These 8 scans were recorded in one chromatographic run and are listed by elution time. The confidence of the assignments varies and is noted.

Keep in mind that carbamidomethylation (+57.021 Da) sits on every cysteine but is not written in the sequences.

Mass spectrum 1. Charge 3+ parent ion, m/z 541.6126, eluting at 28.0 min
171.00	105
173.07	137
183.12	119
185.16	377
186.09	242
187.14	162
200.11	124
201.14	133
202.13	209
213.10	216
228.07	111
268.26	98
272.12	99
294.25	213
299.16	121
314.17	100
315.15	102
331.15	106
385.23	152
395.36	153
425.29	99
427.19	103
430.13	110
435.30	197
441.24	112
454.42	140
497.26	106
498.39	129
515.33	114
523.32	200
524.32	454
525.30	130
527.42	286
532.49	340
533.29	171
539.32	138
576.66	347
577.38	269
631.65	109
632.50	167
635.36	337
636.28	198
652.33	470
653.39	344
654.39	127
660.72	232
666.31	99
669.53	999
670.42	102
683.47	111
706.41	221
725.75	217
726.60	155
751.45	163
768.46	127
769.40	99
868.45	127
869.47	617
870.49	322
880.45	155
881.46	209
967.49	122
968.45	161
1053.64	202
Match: ATIGQVGN(deam)LDHQNVR
Confidence: 0.90
Next best: none found
Bonds covered: 7 of 14
Assigned peaks: 173.07 b2 | 268.26 b3-H2O | 314.17 b7²⁺ | 441.24 y7²⁺ | 527.42 y9²⁺ | 576.66 y10²⁺ | 635.36 y5-H2O | 669.53 y12²⁺ | 768.46 y6 | 881.46 y7 | 1053.64 y9

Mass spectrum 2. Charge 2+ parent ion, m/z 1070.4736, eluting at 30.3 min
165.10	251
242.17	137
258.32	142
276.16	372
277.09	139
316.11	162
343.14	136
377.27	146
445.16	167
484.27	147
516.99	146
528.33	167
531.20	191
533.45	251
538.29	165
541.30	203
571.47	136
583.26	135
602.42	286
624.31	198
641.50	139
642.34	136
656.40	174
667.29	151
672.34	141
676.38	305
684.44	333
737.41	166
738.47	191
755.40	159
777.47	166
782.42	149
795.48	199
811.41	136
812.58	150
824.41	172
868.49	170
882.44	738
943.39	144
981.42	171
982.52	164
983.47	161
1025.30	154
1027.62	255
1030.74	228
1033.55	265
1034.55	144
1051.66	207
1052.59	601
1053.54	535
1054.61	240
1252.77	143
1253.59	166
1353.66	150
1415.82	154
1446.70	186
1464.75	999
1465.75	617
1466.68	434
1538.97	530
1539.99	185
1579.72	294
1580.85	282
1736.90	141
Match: FQEGVDPDAEAVSGETMTEK
Confidence: 0.99
Next best: none found
Bonds covered: 10 of 19
Assigned peaks: 258.32 b2-H2O or y2-H2O | 276.16 y2 or b2 | 377.27 y3 or a3 | 445.16 b4-NH3 | 676.38 b6 | 684.44 y13²⁺ | 738.47 y6 | 755.40 b7-H2O | 777.47 y7-H2O | 795.48 y7 | 868.49 y17²⁺ | 882.44 y8 | 981.42 y9 | 1052.59 y10 | 1252.77 y12 | 1446.70 y14-H2O | 1464.75 y14 | 1465.75 y14 M+1 | 1579.72 y15 | 1580.85 y15 M+1

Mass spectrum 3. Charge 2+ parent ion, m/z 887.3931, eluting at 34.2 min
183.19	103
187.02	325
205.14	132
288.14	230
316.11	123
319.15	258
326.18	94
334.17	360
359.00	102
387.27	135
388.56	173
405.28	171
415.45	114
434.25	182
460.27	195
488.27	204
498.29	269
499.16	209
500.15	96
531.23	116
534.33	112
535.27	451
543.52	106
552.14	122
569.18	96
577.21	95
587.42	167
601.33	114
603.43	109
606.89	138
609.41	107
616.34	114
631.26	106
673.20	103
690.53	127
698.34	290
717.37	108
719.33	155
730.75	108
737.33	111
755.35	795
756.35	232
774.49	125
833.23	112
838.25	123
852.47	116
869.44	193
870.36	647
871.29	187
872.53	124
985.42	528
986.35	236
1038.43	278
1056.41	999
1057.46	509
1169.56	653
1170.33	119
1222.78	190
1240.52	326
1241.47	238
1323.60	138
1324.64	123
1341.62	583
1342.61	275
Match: EGFVTALADN(deam)GYTDGDK
Confidence: 0.98
Next best: none found
Bonds covered: 13 of 16
Assigned peaks: 187.02 b2 | 316.11 b3-H2O | 319.15 y3 | 334.17 b3 | 405.28 a4 | 434.25 y4 | 534.33 b5 | 535.27 y5 | 698.34 y6 | 737.33 y7-H2O | 755.35 y7 | 756.35 y7 M+1 | 870.36 y8 | 871.29 y8 M+1 | 985.42 y9 | 986.35 y9 M+1 | 1038.43 y10-H2O | 1056.41 y10 | 1057.46 y10 M+1 | 1169.56 y11 | 1240.52 y12 | 1241.47 y12 M+1 | 1323.60 b13-NH3 or y13-H2O | 1341.62 y13 | 1342.61 y13 M+1

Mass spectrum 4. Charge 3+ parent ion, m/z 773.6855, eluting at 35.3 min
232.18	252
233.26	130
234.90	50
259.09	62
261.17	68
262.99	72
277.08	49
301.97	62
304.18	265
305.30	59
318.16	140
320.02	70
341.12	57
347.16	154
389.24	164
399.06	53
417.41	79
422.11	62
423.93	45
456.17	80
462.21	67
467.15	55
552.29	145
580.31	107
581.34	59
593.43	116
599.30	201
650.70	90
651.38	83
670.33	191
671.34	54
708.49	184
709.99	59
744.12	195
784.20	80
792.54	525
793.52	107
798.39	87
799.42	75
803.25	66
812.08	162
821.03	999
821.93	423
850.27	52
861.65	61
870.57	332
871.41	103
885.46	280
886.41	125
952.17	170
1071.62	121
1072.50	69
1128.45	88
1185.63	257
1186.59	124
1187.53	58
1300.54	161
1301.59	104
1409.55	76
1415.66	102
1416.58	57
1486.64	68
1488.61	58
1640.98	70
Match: VGFIYVGPADDGGWSQAHDN(deam)GR
Confidence: 0.98
Next best: none found
Bonds covered: 18 of 21
Assigned peaks: 232.18 y2 | 304.18 b3 | 347.16 y3 | 462.21 y4 | 552.29 a5 | 580.31 b5 | 593.43 y11²⁺ | 599.30 y5 | 650.70 y12²⁺ | 670.33 y6 | 671.34 y6 M+1 | 708.49 y13²⁺ or a7 | 744.12 y14²⁺ | 792.54 y15²⁺ | 798.39 y7 | 812.08 y16-H2O²⁺ | 821.03 y16²⁺ | 870.57 y17²⁺ | 885.46 y8 | 886.41 y8 M+1 | 952.17 y18²⁺ | 1071.62 y9 | 1072.50 y9 M+1 | 1128.45 y10 | 1185.63 y11 | 1186.59 y11 M+1 | 1300.54 y12 | 1301.59 y12 M+1 | 1415.66 y13 | 1416.58 y13 M+1 | 1486.64 y14

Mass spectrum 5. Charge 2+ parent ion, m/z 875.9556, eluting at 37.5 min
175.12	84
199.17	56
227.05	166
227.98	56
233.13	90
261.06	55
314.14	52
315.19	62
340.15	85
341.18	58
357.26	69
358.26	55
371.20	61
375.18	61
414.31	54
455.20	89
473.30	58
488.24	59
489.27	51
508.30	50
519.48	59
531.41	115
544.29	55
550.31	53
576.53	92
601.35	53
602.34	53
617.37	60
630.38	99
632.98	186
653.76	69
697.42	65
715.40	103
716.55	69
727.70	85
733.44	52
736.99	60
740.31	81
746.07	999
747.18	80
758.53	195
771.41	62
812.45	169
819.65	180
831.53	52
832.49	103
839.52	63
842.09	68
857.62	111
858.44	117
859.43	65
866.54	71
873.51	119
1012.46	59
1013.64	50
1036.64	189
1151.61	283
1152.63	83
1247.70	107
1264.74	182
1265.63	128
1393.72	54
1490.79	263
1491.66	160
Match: IFPEIDYDKVEQVR
Confidence: 0.99
Next best: none found
Bonds covered: 11 of 13
Assigned peaks: 175.12 y1 | 233.13 a2 | 261.06 b2 | 340.15 b3-H2O | 358.26 b3 | 531.41 y4 | 576.53 y9²⁺ | 630.38 y5 | 632.98 y10²⁺ | 715.40 b6 | 736.99 y12-H2O²⁺ | 746.07 y12²⁺ | 758.53 y6 | 819.65 y13²⁺ | 873.51 y7 | 1036.64 y8 | 1151.61 y9 | 1152.63 y9 M+1 | 1247.70 y10-NH3 | 1264.74 y10 | 1265.63 y10 M+1 | 1393.72 y11 | 1490.79 y12 | 1491.66 y12 M+1

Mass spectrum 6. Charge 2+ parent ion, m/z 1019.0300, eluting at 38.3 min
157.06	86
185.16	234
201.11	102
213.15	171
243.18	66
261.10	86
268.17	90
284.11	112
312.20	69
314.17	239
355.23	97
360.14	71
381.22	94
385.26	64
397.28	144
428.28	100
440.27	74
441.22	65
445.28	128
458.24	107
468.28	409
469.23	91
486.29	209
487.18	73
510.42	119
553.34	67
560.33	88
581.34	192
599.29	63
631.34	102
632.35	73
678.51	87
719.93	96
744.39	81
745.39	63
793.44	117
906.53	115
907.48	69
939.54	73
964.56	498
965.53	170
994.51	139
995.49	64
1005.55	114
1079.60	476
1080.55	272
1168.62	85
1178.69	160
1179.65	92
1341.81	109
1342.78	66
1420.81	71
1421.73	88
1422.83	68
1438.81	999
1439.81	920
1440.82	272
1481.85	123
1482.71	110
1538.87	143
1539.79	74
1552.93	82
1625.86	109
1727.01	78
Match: ALEATLPYVN(deam)GYLADQGLK
Confidence: 0.95
Next best: none found
Bonds covered: 14 of 18
Assigned peaks: 157.06 a2 | 185.16 b2 | 243.18 y2-NH3 | 314.17 b3 | 385.26 b4 | 428.28 y4-NH3 | 445.28 y4 | 458.24 a5 | 468.28 b5-H2O | 469.23 b5-H2O M+1 | 486.29 b5 | 487.18 b5 M+1 | 560.33 y5 | 581.34 b6-H2O | 599.29 b6 | 631.34 y6 | 678.51 b7-H2O | 719.93 y13²⁺ | 744.39 y7 | 907.48 y8 | 964.56 y9 | 965.53 y9 M+1 | 1079.60 y10 | 1080.55 y10 M+1 | 1178.69 y11 | 1179.65 y11 M+1 | 1341.81 y12 | 1342.78 y12 M+1 | 1420.81 y13-H2O | 1421.73 y13-NH3 | 1422.83 y13-NH3 M+1 | 1438.81 y13 | 1439.81 y13 M+1

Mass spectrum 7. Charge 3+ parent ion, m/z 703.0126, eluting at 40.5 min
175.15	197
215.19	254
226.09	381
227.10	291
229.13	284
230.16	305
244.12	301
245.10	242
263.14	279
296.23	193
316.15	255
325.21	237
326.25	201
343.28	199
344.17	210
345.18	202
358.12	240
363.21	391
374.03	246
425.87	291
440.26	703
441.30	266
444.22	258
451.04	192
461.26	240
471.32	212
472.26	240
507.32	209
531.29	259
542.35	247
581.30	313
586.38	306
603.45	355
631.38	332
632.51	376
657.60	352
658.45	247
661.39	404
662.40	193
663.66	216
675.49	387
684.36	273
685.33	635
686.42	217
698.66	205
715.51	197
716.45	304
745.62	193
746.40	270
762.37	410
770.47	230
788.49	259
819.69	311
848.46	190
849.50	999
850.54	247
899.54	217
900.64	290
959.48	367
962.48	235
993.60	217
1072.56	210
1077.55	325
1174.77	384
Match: MNATAADLLEDISTGQISEK
Confidence: 0.90
Next best: none found
Bonds covered: 7 of 19
Assigned peaks: 229.13 b2-NH3 | 363.21 y3 | 461.26 a5 | 471.32 b5-H2O | 472.26 b5-NH3 | 542.35 b6-H2O | 586.38 y5-H2O | 661.39 y6 | 662.40 y6 M+1 | 762.37 y7 | 770.47 b8-H2O | 788.49 b8 | 849.50 y8 | 850.54 y8 M+1 | 962.48 y9 | 1077.55 y10

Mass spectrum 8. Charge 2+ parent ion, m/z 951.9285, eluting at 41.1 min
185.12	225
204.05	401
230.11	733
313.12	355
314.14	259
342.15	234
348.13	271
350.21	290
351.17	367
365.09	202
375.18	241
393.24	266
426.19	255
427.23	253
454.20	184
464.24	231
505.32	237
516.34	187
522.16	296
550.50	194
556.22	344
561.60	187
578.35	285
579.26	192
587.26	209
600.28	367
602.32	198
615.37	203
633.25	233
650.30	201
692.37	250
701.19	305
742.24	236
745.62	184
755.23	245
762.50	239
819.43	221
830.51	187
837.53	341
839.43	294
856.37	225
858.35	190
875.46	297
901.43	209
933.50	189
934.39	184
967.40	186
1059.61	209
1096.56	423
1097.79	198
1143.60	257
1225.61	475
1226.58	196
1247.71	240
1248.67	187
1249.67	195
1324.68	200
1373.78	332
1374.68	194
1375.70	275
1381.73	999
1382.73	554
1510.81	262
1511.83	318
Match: NN(deam)YEGVEEQFNNLFGK
Confidence: 0.65
Next best: N(deam)NYEGVEEQFNNLFGK, 0.30
Localization is not certain.
Assigned peaks, taking the likeliest candidate: 204.05 y2 | 230.11 b2 | 351.17 y3 | 365.09 a3 | 375.18 b3-H2O | 393.24 b3 | 464.24 y4 | 505.32 b4-NH3 | 522.16 b4 | 578.35 y5 | 579.26 b5 | 650.30 a6 | 692.37 y6 | 837.53 y14²⁺ | 839.43 y7 | 967.40 y8 | 1096.56 y9 | 1225.61 y10 | 1226.58 y10 M+1 | 1324.68 y11 | 1381.73 y12 | 1382.73 y12 M+1 | 1510.81 y13

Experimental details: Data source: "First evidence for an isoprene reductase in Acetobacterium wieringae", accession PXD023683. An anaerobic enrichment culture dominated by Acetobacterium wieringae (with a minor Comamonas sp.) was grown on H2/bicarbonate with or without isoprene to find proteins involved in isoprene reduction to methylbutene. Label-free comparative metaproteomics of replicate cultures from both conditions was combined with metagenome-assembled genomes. Recorded for this sample: organism: enrichment culture (Acetobacterium wieringae and Comamonas sp.); material: cells; medium: H2/bicarbonate minimal medium; treatment: isoprene; time: 10 days. The protein sample was treated with trypsin for digestion. Mass spectrometer: Orbitrap Fusion Lumos. Fragmentation method: HCD. Fragment tolerance: 0.5 m/z.